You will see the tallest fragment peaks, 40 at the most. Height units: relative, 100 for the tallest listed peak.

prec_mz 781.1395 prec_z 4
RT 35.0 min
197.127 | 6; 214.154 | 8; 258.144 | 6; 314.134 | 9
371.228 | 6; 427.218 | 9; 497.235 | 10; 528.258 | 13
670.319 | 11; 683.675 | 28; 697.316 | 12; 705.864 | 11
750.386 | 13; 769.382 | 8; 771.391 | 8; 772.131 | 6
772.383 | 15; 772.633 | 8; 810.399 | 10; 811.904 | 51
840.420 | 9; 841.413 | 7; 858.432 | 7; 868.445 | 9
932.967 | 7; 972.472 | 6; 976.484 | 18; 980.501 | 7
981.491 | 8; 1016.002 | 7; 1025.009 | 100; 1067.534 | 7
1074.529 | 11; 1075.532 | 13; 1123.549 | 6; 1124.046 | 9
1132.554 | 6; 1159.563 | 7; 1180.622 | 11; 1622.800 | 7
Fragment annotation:
1025.01,y18(2+)
811.90,y14(2+)
683.68,y18(3+)
976.48,y17(2+)
1075.53,y19(2+)
705.86,y12(2+)
670.32,b7-H2O
1074.53,y9
497.24,b5-NH3
868.45,y15(2+)
314.13,int. PSE
1124.05,y20-NH3(2+)
840.42,b9-H2O
427.22,int. PSEI
769.38,b8-H2O
214.15,a2
932.97,y16(2+)
1622.80,y14
1159.56,y21-NH3(2+)
858.43,b9
1132.55,y20(2+)
972.47,b10
371.23,y3-H2O
1123.55,y20-H2O(2+)
258.14,y2-H2O
Top hit: QLGNTSSVANTPSEIPDAHKAEQEDIIEK
Confidence: probable
Modifications: none; Chemical formula: C131H213N37O51; Calculated monoisotopic mass: 3120.5211 Da; Error: +2.5 ppm; Share of listed intensity explained: 73%; Bonds covered: 9 of 28; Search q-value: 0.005; From protein: SWI/SNF complex subunit SWI3 (SWI3, P32591); Residues: 225-253; Species: Saccharomyces cerevisiae; Precursor neutral mass: 3120.529 Da; Residues the ladder does not order: Q1-A9, P16-D17, A18-K20, A21-K29

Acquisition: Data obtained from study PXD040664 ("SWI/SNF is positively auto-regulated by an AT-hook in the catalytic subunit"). The sample comes from Saccharomyces cerevisiae. Conditions of this sample: material: purified SWI/SNF complex bound to nucleosomes; treatment: BS3 crosslinking; dose: 115 uM BS3; time: 2 h crosslinking. Protease: trypsin. Mass spectrometer LTQ Orbitrap Elite, fragmentation HCD.